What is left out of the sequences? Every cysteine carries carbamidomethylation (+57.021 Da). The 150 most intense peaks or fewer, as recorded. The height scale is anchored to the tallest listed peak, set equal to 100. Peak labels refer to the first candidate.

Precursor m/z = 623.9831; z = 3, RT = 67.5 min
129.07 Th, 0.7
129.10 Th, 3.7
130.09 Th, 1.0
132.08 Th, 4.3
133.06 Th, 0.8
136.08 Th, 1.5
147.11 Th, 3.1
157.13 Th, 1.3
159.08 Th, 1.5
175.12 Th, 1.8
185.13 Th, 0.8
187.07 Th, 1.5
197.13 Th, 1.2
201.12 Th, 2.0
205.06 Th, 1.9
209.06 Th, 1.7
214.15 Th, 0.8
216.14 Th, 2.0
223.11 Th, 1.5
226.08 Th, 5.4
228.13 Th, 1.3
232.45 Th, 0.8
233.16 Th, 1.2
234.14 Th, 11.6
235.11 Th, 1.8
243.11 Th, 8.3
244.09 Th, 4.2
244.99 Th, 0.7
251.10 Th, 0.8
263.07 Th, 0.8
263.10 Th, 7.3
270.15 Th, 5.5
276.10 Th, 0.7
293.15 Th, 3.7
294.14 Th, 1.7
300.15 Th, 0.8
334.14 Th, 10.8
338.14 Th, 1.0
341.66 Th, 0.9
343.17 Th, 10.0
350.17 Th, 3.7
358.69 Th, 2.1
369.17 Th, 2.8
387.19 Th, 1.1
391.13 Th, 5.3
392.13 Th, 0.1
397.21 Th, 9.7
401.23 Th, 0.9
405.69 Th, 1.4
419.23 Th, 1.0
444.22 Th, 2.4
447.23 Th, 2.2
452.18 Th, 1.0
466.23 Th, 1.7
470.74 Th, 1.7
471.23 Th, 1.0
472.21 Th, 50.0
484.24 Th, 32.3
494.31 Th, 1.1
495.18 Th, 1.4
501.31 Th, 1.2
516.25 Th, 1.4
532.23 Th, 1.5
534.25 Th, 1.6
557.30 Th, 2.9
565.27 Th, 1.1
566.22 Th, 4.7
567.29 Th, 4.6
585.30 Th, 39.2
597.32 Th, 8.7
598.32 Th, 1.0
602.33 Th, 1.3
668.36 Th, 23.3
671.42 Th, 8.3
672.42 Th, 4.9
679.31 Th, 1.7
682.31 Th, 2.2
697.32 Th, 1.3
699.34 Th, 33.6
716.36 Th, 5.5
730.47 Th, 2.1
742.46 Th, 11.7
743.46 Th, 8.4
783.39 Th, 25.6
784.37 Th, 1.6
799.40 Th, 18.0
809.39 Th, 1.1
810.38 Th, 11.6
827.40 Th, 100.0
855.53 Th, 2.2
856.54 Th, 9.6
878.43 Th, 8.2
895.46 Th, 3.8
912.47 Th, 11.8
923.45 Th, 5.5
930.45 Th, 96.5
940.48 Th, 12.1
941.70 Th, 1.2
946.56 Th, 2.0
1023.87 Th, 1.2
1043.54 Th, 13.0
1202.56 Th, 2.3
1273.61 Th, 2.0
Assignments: 147.11 y(1), 234.14 y(2), 397.21 y(3), 484.24 y(4), 597.32 y(5), 668.36 y(6), 783.39 y(7), 930.45 y(8), 1043.54 y(9), 343.17 b(3), 472.21 b(4), 585.30 b(5), 293.15 b(5)^2, 699.34 b(6), 350.17 b(6)^2, 827.40 b(7), 940.48 b(8), 470.74 b(8)^2, 1273.61 b(11), 129.10 y(1)-H2O, 130.09 y(1)-NH3, 216.14 y(2)-H2O, 466.23 y(4)-H2O, 567.29 b(5)-H2O, 682.31 b(6)-NH3, 341.66 b(6)-NH3^2, 809.39 b(7)-H2O, 810.38 b(7)-NH3, 405.69 b(7)-NH3^2, 923.45 b(8)-NH3, 444.22 a(4), 557.30 a(5), 799.40 a(7), 157.13 AI-CO internal, 185.13 AI internal, 201.12 IS internal, 223.11 SY-CO internal, 228.13 IN internal, 235.11 FD-CO internal, 243.11 NQ internal, 251.10 SY internal, 263.10 FD internal, 300.15 DAI internal, 334.14 FDA internal, 338.14 SYS internal, 387.19 DAIS internal, 447.23 IFDA internal, 136.08 immonium Y
Peptide matches:
- RADEINQIFDAISYSK - 99%
Mods: none
Formula: C82H128N22O28
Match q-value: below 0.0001
Species: Sordaria macrospora
Measured neutral mass: 1868.927 Da
Probably mixed in: DAGM(+15.99)IAGLNVLR, charge 2, m/z 623.33; its peaks: 175.12 y(1), 187.07 b(2), 244.09 b(3), 391.13 b(4), 671.42 y(6), 742.46 y(7)

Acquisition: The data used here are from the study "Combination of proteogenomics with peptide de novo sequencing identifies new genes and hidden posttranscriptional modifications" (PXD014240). The analysed material came from Sordaria macrospora. Conditions of this sample: strain: R19027 (wild type); genotype: wild type; genome: PRJNA391581; material: mycelium; time: 7 days; medium: BMM liquid medium; method: trypsin digestion, pH 8. The sample was digested using trypsin.